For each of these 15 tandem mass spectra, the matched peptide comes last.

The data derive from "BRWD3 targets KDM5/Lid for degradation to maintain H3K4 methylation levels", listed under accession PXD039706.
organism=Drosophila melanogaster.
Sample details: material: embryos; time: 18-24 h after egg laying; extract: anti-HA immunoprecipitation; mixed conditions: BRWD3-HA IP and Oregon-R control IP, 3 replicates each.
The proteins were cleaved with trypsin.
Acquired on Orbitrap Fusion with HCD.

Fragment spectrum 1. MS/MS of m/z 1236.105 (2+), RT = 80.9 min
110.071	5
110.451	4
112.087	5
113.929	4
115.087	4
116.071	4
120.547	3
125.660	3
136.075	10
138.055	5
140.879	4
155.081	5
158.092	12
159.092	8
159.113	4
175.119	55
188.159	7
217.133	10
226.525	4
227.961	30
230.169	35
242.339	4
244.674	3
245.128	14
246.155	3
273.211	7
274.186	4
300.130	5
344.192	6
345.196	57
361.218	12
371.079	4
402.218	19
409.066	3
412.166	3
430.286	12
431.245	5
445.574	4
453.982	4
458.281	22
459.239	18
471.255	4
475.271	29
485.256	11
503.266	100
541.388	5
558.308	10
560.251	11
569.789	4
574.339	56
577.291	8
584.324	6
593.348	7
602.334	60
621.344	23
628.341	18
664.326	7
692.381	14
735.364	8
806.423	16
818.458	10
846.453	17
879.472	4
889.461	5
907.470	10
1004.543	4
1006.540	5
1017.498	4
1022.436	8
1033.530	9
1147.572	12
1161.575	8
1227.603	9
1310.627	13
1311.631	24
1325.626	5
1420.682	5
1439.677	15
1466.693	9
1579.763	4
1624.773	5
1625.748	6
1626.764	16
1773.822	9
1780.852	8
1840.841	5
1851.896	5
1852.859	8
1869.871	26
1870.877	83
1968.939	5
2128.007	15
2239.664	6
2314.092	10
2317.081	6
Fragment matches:
- 175.119: y_1
- 274.186: y_2
- 361.218: y_3
- 577.291: y_5
- 664.326: y_6
- 735.364: y_7
- 1033.530: y_10
- 1147.572: y_12
- 1310.627: y_13
- 1439.677: y_14
- 1625.748: y_15
- 1869.871: y_17
- 1968.939: y_18
- 345.196: b_1
- 402.218: b_2
- 503.266: b_3
- 602.334: b_4
- 846.453: b_6
- 1161.575: b_8
- 158.092: y_1-NH3
- 344.192: y_3-NH3
- 1852.859: y_17-NH3
- 485.256: b_3-H2O
- 584.324: b_4-H2O
- 1420.682: b_11-H2O
- 475.271: a_3
- 574.339: a_4
- 818.458: a_6
- 217.133: internal PF-CO
- 245.128: internal PF
- 300.130: internal GGNA
- 560.251: internal PFWE
- 112.087: imm(R-NH3)
- 136.075: imm(Y)
- 159.092: imm(W)
- 230.169: tag ion
Top candidate: (+229.16)-DGTVPFWEYGGNAIASSESVR (confidence 99%)

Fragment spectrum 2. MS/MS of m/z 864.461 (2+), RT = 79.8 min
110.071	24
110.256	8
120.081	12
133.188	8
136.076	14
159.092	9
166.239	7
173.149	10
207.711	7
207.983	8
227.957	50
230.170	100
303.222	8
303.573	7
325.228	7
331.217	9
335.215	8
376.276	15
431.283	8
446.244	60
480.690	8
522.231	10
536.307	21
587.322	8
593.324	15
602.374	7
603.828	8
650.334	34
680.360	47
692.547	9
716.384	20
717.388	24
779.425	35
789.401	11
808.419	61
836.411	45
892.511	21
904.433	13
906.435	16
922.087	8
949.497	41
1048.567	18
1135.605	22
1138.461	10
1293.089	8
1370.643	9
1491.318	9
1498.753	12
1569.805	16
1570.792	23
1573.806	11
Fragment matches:
- 376.276: y_1
- 536.307: y_2
- 680.360: y_4
- 779.425: y_5
- 892.511: y_6
- 331.217: b_1
- 446.244: b_2
- 650.334: b_4
- 836.411: b_5
- 949.497: b_6
- 1048.567: b_7
- 1135.605: b_8
- 303.222: a_1
- 808.419: a_5
- 120.081: imm(F)
- 159.092: imm(W)
- 230.170: tag ion
Top candidate: (+229.16)-TDFGWIVSGC(+57.02)K(+229.16) (confidence 99%)

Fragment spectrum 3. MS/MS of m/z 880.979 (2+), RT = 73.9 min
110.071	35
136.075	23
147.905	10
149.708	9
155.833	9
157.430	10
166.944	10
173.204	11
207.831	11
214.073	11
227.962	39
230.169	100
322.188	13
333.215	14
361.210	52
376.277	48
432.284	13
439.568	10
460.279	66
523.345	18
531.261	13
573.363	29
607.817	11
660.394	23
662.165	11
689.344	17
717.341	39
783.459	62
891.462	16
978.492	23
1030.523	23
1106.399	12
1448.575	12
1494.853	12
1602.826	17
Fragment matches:
- 376.277: y_1
- 523.345: y_2
- 783.459: y_4
- 1030.523: y_6
- 361.210: b_1
- 460.279: b_2
- 573.363: b_3
- 660.394: b_4
- 891.462: b_6
- 978.492: b_7
- 333.215: a_1
- 432.284: a_2
- 136.075: imm(Y)
- 230.169: tag ion
Top candidate: (+229.16)-MVLSAC(+57.02)SPYFK(+229.16) (confidence 99%)

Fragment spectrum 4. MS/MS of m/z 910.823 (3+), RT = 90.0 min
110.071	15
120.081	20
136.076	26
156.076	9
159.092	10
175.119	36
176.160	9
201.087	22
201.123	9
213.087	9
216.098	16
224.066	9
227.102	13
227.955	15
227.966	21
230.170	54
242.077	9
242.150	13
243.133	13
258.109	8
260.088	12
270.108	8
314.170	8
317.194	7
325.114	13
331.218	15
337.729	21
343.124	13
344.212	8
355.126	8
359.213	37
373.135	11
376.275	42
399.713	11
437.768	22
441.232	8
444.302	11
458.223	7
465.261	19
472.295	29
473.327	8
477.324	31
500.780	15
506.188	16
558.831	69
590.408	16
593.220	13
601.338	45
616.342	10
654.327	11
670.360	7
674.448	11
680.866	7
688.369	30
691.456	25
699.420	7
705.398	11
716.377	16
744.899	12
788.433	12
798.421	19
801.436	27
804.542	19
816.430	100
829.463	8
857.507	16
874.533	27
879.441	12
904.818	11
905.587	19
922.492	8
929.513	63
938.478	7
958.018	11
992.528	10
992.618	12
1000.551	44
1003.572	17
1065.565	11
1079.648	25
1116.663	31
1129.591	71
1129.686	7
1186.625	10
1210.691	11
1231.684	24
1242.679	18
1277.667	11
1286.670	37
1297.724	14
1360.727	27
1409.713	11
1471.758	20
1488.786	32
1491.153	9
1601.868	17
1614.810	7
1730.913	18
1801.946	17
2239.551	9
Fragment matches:
- 175.119: y_1
- 317.194: y_3
- 674.448: y_4
- 337.729: y_4²⁺
- 874.533: y_6
- 437.768: y_6²⁺
- 1003.572: y_7
- 1116.663: y_8
- 558.831: y_8²⁺
- 1231.684: y_9
- 616.342: y_9²⁺
- 1360.727: y_10
- 680.866: y_10²⁺
- 1488.786: y_11
- 744.899: y_11²⁺
- 1601.868: y_12
- 801.436: y_12²⁺
- 1730.913: y_13
- 1801.946: y_14
- 958.018: y_15²⁺
- 1065.565: y_17²⁺
- 1186.625: y_19²⁺
- 359.213: b_1
- 472.295: b_2
- 601.338: b_3
- 688.369: b_4
- 816.430: b_5
- 929.513: b_6
- 1000.551: b_7
- 1129.591: b_8
- 1242.679: b_9
- 1614.810: b_12
- 857.507: y_6-NH3
- 1471.758: y_11-NH3
- 670.360: b_4-H2O
- 798.421: b_5-H2O
- 331.218: a_1
- 444.302: a_2
- 788.433: a_5
- 904.818: parent-H2O³⁺
- 201.087: internal AE
- 216.098: internal SQ
- 242.150: internal QL
- 243.133: internal LE
- 258.109: internal QE
- 314.170: internal LAE
- 355.126: internal QED-H2O
- 373.135: internal QED
- 458.223: internal LESQ
- 230.170: tag ion
Top candidate: (+229.16)-ELESQLAEIQEDLEAEK(+229.16)AAR (confidence 99%)

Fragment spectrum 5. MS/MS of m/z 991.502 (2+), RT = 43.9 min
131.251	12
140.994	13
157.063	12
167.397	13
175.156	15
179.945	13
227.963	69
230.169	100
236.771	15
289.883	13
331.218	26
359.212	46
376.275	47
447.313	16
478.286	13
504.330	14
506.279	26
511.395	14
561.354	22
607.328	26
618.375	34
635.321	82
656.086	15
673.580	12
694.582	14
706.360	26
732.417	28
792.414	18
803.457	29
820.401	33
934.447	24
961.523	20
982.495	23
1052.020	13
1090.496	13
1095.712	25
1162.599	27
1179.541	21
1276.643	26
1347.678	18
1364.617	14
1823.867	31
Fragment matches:
- 376.275: y_1
- 447.313: y_2
- 504.330: y_3
- 561.354: y_4
- 618.375: y_5
- 732.417: y_6
- 803.457: y_7
- 961.523: y_9
- 1162.599: y_12
- 1276.643: y_13
- 1347.678: y_14
- 359.212: b_1
- 506.279: b_2
- 635.321: b_3
- 706.360: b_4
- 820.401: b_5
- 934.447: b_7
- 1179.541: b_10
- 1364.617: b_12
- 1090.496: b_9-H2O
- 331.218: a_1
- 478.286: a_2
- 607.328: a_3
- 982.495: parent-H2O²⁺
- 230.169: tag ion
Top candidate: (+229.16)-EFEANGGSSAANGGGAK(+229.16) (confidence 99%)

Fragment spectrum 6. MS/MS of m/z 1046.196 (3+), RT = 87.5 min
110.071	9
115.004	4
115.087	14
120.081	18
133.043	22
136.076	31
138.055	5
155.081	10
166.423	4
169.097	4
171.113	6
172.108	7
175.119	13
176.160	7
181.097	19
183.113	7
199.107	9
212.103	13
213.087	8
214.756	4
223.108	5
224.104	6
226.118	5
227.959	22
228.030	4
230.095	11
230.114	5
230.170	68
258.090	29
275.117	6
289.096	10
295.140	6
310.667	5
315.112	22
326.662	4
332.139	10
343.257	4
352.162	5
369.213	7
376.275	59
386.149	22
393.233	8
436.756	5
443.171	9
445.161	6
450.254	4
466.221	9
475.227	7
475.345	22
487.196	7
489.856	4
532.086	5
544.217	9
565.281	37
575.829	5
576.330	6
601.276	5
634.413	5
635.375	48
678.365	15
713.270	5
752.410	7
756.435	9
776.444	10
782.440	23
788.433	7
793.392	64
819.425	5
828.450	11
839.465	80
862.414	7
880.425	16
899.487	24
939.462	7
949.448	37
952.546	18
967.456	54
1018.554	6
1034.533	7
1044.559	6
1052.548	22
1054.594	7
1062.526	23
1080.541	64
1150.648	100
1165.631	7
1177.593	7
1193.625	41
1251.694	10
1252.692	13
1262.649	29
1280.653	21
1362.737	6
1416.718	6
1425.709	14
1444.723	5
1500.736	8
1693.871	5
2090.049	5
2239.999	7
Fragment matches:
- 376.275: y_1
- 475.345: y_2
- 635.375: y_3
- 782.440: y_4
- 839.465: y_5
- 952.546: y_6
- 1150.648: y_8
- 575.829: y_8²⁺
- 1251.694: y_9
- 1693.871: y_13
- 393.233: b_1
- 450.254: b_2
- 565.281: b_3
- 678.365: b_4
- 793.392: b_5
- 880.425: b_6
- 967.456: b_7
- 1080.541: b_8
- 1193.625: b_9
- 1280.653: b_10
- 1500.736: b_12
- 1362.737: y_10-NH3
- 862.414: b_6-H2O
- 949.448: b_7-H2O
- 1062.526: b_8-H2O
- 1262.649: b_10-H2O
- 1425.709: b_11-H2O
- 939.462: a_7
- 1052.548: a_8
- 1165.631: a_9
- 155.081: internal GP
- 171.113: internal LG
- 181.097: internal TP-H2O
- 199.107: internal TP
- 212.103: internal QT-H2O
- 230.095: internal PC(+57.02)-CO
- 230.114: internal QT
- 258.090: internal PC(+57.02)
- 289.096: internal C(+57.02)Q
- 315.112: internal GPC(+57.02)
- 369.213: internal PTLG
- 386.149: internal PC(+57.02)Q
- 443.171: internal GPC(+57.02)Q
- 487.196: internal PC(+57.02)QT
- 120.081: imm(F)
- 133.043: imm(C(cam))
- 136.076: imm(Y)
- 230.170: tag ion
- 576.330: y_8²⁺ iso1
- 1252.692: y_9 iso1
Top candidate: (+229.16)-YGDLDSSLISYGPC(+57.02)QTPTLGFC(+57.02)VK(+229.16) (confidence 99%)

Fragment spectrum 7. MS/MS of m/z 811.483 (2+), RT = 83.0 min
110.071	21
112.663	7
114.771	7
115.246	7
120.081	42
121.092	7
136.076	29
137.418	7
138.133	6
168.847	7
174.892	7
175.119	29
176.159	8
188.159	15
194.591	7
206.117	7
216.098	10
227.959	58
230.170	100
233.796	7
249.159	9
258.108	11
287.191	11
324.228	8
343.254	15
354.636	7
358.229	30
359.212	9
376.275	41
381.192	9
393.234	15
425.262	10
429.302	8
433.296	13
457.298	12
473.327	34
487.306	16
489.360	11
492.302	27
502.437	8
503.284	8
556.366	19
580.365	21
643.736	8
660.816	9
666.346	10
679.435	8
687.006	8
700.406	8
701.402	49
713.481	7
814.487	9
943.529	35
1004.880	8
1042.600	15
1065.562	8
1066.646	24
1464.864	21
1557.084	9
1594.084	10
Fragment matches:
- 376.275: y_1
- 433.296: y_2
- 580.365: y_3
- 679.435: y_4
- 287.191: b_1
- 487.306: b_3
- 701.402: b_5
- 814.487: b_6
- 943.529: b_7
- 1042.600: b_8
- 120.081: imm(F)
- 230.170: tag ion
Top candidate: (+229.16)-GLSVDIEVFGK(+229.16) (confidence 99%)

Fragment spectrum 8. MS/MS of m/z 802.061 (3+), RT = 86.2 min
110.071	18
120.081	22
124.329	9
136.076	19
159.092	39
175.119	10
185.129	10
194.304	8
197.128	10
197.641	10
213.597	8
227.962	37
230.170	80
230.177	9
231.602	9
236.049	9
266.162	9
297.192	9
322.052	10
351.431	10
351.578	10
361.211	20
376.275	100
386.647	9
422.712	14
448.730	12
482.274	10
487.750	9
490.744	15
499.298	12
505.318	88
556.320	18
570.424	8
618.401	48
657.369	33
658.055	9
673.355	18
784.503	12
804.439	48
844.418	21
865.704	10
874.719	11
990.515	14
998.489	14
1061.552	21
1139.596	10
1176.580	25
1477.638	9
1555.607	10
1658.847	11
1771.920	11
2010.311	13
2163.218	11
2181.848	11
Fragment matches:
- 175.119: y_1
- 499.298: y_5
- 556.320: y_6
- 657.369: y_7
- 804.439: y_8
- 990.515: y_9
- 1061.552: y_10
- 1176.580: y_11
- 361.211: b_1
- 673.355: b_4
- 844.418: b_6
- 998.489: b_8
- 482.274: y_5-NH3
- 120.081: imm(F)
- 159.092: imm(W)
- 230.170: tag ion
Top candidate: (+229.16)-MPTNNGPGMVDAWFTGPGLGR (confidence 99%)

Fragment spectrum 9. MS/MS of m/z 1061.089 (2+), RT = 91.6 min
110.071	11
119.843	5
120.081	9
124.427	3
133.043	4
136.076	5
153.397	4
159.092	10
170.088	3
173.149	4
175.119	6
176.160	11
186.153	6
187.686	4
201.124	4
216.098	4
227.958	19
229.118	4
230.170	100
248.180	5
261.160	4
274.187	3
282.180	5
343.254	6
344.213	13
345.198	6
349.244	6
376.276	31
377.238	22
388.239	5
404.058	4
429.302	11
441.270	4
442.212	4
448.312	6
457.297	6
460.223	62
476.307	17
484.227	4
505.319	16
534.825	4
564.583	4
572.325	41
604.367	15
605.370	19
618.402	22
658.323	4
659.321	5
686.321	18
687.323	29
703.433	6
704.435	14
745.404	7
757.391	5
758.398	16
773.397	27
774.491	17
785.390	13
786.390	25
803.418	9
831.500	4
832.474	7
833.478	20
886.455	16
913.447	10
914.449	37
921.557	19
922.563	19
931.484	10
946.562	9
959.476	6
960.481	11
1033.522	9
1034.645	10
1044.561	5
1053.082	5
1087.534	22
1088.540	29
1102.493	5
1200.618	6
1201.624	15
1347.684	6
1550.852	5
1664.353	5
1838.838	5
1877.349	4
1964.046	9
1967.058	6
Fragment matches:
- 376.276: y_1
- 505.319: y_2
- 618.402: y_3
- 774.491: y_5
- 921.557: y_6
- 1034.645: y_7
- 344.213: b_2
- 457.297: b_3
- 572.325: b_4
- 773.397: b_6
- 959.476: b_7
- 1087.534: b_8
- 1200.618: b_9
- 1347.684: b_10
- 429.302: a_3
- 745.404: a_6
- 931.484: a_7
- 120.081: imm(F)
- 159.092: imm(W)
- 230.170: tag ion
- 922.563: y_6 iso1
- 1088.540: b_8 iso1
Top candidate: (+229.16)-GGIDSNWQIFGVLEK(+229.16) (confidence 99%)

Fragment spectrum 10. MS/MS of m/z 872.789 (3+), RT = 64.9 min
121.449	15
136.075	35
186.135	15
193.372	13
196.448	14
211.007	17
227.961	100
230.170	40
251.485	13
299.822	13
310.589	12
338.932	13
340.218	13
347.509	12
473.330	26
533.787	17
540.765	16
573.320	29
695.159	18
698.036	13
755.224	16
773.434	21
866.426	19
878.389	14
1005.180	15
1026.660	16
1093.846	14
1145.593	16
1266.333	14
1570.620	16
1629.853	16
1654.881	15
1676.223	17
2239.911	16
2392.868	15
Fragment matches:
- 473.330: y_2
- 533.787: y_6²⁺
- 573.320: b_3
- 773.434: b_5
- 1145.593: b_9
- 136.075: imm(Y)
- 230.170: tag ion
Top candidate: (+229.16)-TQNLSIDGSYLEC(+57.02)NYRPK(+229.16) (confidence 90%)

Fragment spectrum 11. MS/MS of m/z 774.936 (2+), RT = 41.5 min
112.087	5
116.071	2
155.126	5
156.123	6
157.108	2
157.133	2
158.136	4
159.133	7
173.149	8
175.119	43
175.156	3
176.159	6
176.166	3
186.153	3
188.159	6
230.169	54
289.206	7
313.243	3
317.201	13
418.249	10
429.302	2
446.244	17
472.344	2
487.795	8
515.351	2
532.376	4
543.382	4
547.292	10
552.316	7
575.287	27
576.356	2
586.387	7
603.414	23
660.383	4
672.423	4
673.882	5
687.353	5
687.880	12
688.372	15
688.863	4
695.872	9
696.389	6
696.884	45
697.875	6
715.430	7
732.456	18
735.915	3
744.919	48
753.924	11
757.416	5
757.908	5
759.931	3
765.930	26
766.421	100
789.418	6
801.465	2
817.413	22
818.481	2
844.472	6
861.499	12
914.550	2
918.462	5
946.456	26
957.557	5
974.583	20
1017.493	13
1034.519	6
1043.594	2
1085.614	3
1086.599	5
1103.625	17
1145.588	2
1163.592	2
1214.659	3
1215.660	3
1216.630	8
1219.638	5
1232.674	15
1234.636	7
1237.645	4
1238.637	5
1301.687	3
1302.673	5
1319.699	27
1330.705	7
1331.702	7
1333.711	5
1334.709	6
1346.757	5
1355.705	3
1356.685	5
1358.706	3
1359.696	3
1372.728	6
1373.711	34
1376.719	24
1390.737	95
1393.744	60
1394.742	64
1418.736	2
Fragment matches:
- 175.119: y_1
- 532.376: y_2
- 603.414: y_3
- 732.456: y_4
- 861.499: y_5
- 974.583: y_6
- 487.795: y_6²⁺
- 1103.625: y_7
- 552.316: y_7²⁺
- 1232.674: y_8
- 317.201: b_1
- 446.244: b_2
- 575.287: b_3
- 688.372: b_4
- 817.413: b_5
- 946.456: b_6
- 1017.493: b_7
- 687.880: b_8²⁺
- 157.108: y_1-H2O
- 515.351: y_2-NH3
- 586.387: y_3-NH3
- 715.430: y_4-NH3
- 844.472: y_5-NH3
- 957.557: y_6-NH3
- 1085.614: y_7-H2O
- 1086.599: y_7-NH3
- 1214.659: y_8-H2O
- 289.206: a_1
- 418.249: a_2
- 547.292: a_3
- 789.418: a_5
- 918.462: a_6
- 765.930: parent-H2O²⁺
- 766.421: parent-NH3²⁺
- 429.302: internal AK(+229.16)
- 112.087: imm(R-NH3)
- 230.169: tag ion
- 1215.660: y_8-H2O iso1
Top candidate: (+229.16)-SEELEEAK(+229.16)R (confidence 99%)

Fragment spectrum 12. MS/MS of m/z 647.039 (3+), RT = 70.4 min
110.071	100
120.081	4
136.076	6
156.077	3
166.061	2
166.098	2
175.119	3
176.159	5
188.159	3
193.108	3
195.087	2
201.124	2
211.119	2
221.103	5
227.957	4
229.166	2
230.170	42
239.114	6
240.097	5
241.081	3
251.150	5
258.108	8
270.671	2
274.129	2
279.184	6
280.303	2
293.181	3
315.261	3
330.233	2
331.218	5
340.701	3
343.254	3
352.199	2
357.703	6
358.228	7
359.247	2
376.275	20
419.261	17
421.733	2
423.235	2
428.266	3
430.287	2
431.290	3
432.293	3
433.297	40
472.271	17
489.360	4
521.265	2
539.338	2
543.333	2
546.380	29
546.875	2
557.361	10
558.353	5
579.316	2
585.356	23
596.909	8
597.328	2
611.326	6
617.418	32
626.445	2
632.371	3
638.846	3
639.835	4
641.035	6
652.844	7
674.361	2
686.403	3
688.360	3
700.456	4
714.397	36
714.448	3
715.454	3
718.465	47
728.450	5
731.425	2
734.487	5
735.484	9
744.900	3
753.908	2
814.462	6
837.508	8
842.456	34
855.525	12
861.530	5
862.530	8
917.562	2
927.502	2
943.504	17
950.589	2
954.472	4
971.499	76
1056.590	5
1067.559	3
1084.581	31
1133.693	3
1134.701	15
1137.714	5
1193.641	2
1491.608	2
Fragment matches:
- 376.275: y_1
- 433.297: y_2
- 546.380: y_3
- 617.418: y_4
- 718.465: y_5
- 855.525: y_6
- 428.266: y_6²⁺
- 358.228: b_1
- 472.271: b_2
- 585.356: b_3
- 714.397: b_4
- 842.456: b_5
- 971.499: b_6
- 1084.581: b_7
- 611.326: b_8²⁺
- 753.908: b_11²⁺
- 359.247: y_1-NH3
- 700.456: y_5-H2O
- 837.508: y_6-H2O
- 419.261: y_6-H2O²⁺
- 950.589: y_7-H2O
- 954.472: b_6-NH3
- 1067.559: b_7-NH3
- 652.844: b_9-H2O²⁺
- 688.360: b_10-H2O²⁺
- 744.900: b_11-H2O²⁺
- 330.233: a_1
- 557.361: a_3
- 686.403: a_4
- 814.462: a_5
- 943.504: a_6
- 1056.590: a_7
- 641.035: parent-H2O³⁺
- 211.119: internal HT-CO
- 221.103: internal HT-H2O
- 239.114: internal HT
- 240.097: internal EQ-H2O
- 251.150: internal IH
- 258.108: internal EQ
- 352.199: internal IHT
- 423.235: internal IHTA
- 110.071: imm(H)
- 230.170: tag ion
Top candidate: (+229.16)-QNIEQEIHTAIGK(+229.16) (confidence 99%)

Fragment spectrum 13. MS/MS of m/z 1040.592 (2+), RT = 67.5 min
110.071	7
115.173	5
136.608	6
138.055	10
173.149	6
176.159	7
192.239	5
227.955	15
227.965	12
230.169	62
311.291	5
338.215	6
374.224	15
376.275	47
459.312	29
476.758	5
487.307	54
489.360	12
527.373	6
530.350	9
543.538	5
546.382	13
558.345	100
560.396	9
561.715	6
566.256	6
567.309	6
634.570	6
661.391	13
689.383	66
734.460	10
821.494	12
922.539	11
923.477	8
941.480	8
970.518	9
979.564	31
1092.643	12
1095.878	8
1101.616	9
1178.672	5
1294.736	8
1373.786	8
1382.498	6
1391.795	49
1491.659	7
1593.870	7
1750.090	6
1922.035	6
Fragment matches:
- 376.275: y_1
- 489.360: y_2
- 560.396: y_3
- 734.460: y_5
- 821.494: y_6
- 922.539: y_7
- 979.564: y_8
- 1092.643: y_9
- 1294.736: y_11
- 1391.795: y_12
- 1593.870: y_14
- 374.224: b_2
- 487.307: b_3
- 558.345: b_4
- 689.383: b_5
- 1101.616: b_9
- 1373.786: y_12-H2O
- 970.518: b_8-H2O
- 459.312: a_3
- 530.350: a_4
- 661.391: a_5
- 230.169: tag ion
Top candidate: (+229.16)-SGIAMPTTLGTSSSALK(+229.16) (confidence 99%)

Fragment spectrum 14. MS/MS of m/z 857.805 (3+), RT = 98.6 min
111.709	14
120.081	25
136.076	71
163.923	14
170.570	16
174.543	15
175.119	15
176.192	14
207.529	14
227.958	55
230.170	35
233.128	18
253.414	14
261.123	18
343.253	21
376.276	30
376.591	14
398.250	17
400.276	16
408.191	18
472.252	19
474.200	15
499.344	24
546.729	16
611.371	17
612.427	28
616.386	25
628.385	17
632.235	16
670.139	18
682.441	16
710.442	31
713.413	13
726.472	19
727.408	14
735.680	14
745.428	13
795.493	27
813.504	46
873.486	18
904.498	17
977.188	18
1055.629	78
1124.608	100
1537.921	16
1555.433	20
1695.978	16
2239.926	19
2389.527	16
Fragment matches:
- 175.119: y_1
- 1124.608: y_10
- 343.253: b_1
- 400.276: b_2
- 499.344: b_3
- 612.427: b_4
- 726.472: b_6
- 813.504: b_7
- 1055.629: b_9
- 795.493: b_7-H2O
- 233.128: internal PY-CO
- 261.123: internal PY
- 408.191: internal PYF
- 120.081: imm(F)
- 136.076: imm(Y)
- 230.170: tag ion
Top candidate: (+229.16)-IGVIGGSLEYTGAPYFAAISSIR (confidence 90%)

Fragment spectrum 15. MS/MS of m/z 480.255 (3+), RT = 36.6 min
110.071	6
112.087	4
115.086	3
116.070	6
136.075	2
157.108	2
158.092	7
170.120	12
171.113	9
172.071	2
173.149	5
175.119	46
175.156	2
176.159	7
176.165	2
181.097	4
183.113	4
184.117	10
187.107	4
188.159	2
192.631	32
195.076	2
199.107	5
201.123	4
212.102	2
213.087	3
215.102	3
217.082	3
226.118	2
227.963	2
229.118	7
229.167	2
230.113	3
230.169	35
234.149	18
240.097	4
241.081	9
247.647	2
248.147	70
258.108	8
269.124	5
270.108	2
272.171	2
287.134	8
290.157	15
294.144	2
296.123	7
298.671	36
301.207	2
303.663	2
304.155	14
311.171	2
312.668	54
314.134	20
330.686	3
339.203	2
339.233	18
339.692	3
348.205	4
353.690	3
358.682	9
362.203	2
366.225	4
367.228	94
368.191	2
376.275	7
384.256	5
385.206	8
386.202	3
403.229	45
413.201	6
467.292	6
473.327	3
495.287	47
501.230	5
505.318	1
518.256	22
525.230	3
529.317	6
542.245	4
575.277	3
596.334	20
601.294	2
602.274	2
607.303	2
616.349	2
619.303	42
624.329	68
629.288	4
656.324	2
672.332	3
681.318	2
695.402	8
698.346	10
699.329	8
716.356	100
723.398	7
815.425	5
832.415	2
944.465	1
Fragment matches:
- 175.119: y_1
- 403.229: y_3
- 518.256: y_4
- 619.303: y_5
- 716.356: y_6
- 358.682: y_6²⁺
- 815.425: y_7
- 944.465: y_8
- 367.228: b_1
- 184.117: b_1²⁺
- 495.287: b_2
- 248.147: b_2²⁺
- 624.329: b_3
- 312.668: b_3²⁺
- 723.398: b_4
- 362.203: b_4²⁺
- 157.108: y_1-H2O
- 158.092: y_1-NH3
- 287.134: y_2-NH3
- 386.202: y_3-NH3
- 501.230: y_4-NH3
- 601.294: y_5-H2O
- 602.274: y_5-NH3
- 698.346: y_6-H2O
- 699.329: y_6-NH3
- 607.303: b_3-NH3
- 303.663: b_3-H2O²⁺
- 304.155: b_3-NH3²⁺
- 353.690: b_4-NH3²⁺
- 339.233: a_1
- 467.292: a_2
- 596.334: a_3
- 695.402: a_4
- 171.113: internal PT-CO
- 181.097: internal PT-H2O
- 187.107: internal DV-CO
- 199.107: internal PT
- 201.123: internal EV-CO
- 215.102: internal DV
- 217.082: internal TD
- 229.118: internal EV
- 230.113: internal QE-CO
- 240.097: internal QE-H2O
- 258.108: internal QE
- 296.123: internal PTD-H2O
- 314.134: internal PTD
- 413.201: internal VPTD
- 542.245: internal PTDVE
- 110.071: imm(H)
- 112.087: imm(R-NH3)
- 230.169: tag ion
Top candidate: (+229.16)-HQEVPTDVER (confidence 99%)